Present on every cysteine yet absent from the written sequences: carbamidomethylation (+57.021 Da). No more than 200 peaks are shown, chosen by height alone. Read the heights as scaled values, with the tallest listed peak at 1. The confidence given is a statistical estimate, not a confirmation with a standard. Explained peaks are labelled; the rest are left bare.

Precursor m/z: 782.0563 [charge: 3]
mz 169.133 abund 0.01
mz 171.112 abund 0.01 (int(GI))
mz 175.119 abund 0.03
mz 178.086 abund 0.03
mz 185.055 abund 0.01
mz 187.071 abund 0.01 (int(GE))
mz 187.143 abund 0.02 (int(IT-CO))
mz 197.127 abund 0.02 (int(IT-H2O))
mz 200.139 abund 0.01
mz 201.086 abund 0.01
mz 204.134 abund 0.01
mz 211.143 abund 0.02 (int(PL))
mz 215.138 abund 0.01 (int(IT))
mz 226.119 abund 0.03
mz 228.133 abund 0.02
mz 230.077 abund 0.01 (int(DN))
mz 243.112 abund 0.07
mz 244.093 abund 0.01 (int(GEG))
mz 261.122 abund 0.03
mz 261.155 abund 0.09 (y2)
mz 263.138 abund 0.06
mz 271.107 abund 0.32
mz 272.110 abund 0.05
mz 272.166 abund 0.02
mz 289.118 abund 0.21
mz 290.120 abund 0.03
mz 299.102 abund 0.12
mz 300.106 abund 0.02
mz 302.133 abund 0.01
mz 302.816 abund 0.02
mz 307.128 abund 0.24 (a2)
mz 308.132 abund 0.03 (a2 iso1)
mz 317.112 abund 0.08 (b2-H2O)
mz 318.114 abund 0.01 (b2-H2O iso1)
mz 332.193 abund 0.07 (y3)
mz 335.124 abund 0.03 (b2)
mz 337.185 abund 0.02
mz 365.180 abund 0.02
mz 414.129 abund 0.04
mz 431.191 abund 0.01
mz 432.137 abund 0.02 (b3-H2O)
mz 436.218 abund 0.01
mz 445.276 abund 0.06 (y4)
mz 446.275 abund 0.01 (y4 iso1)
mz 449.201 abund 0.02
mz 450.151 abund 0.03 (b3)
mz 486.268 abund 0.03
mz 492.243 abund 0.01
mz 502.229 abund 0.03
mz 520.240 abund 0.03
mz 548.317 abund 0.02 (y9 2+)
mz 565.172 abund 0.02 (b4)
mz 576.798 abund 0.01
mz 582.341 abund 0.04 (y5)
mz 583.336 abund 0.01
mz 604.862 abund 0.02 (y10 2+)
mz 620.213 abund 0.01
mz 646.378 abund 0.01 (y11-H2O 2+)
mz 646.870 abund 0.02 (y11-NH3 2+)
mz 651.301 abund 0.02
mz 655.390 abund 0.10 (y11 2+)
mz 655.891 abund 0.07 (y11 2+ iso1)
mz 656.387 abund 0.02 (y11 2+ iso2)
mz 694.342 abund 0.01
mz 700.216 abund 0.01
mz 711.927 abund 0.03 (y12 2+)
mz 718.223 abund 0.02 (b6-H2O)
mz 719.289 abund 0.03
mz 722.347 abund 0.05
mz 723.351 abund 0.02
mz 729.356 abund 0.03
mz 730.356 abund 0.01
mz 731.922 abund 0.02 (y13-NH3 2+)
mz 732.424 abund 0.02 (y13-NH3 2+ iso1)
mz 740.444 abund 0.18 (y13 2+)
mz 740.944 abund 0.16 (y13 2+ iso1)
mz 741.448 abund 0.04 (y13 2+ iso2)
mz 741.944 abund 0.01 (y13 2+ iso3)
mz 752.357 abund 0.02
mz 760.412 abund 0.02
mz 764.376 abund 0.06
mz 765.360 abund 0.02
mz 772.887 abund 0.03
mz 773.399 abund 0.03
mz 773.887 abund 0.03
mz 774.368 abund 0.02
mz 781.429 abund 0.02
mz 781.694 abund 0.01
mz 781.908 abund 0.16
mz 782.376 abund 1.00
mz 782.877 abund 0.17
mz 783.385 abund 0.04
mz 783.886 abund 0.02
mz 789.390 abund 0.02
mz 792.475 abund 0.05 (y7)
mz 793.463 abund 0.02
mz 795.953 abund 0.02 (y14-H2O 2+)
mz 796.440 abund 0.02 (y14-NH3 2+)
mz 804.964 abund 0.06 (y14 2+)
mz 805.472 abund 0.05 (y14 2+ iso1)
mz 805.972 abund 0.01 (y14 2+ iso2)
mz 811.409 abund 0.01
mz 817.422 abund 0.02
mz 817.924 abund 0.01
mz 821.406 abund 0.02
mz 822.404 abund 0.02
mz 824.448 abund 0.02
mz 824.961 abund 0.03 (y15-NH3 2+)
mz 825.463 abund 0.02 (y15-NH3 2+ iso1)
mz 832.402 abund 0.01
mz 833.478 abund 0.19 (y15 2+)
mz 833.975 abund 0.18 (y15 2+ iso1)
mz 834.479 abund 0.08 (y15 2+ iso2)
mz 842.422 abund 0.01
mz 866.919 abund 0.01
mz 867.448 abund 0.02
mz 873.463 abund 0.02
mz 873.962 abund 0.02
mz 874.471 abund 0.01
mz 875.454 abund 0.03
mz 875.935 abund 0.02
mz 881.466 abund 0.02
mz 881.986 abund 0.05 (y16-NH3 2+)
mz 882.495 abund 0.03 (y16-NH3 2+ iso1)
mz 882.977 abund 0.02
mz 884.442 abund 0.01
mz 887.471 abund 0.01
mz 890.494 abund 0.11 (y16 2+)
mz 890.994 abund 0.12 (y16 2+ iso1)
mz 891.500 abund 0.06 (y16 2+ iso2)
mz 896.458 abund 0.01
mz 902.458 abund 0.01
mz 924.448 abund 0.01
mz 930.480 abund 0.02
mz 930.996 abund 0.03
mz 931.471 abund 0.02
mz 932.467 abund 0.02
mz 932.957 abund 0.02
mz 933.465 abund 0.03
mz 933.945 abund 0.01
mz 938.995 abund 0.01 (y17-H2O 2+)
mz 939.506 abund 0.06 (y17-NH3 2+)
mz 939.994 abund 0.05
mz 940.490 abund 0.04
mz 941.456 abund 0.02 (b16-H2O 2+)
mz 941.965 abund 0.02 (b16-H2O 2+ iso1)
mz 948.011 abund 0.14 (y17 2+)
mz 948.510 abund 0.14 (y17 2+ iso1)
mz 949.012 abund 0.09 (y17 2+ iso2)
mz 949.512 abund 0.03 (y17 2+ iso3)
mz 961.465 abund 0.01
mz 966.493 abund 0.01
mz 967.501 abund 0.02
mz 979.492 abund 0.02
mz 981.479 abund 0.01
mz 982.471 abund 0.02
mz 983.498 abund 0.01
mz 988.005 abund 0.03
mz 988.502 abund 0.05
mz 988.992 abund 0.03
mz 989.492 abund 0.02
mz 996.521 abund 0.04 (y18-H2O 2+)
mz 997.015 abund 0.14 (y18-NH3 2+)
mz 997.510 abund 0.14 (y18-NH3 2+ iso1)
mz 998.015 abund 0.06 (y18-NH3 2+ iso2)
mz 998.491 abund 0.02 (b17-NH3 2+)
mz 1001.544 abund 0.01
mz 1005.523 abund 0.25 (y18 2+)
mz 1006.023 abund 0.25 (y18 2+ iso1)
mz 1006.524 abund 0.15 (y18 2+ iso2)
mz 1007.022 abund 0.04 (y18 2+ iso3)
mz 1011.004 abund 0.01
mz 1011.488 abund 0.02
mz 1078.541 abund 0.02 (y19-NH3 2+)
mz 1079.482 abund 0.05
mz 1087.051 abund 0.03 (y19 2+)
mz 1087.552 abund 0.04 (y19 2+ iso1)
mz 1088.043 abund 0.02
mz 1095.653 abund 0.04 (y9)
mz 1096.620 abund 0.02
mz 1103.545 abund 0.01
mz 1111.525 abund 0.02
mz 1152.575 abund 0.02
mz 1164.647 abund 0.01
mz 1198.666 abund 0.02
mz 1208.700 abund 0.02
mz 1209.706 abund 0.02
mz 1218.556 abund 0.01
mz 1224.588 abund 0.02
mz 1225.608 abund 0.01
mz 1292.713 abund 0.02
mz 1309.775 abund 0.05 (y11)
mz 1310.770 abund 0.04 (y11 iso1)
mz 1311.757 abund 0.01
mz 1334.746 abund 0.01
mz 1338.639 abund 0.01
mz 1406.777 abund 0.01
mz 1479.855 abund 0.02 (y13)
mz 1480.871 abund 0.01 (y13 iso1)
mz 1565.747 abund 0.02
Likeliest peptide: (+42.01)-EYDDNGEGITIFRPLHLANK (favoured)

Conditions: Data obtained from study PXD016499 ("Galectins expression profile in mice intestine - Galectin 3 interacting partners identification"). The sample analysed here came from Mus musculus. Enzyme: trypsin. Fragmentation was done with HCD.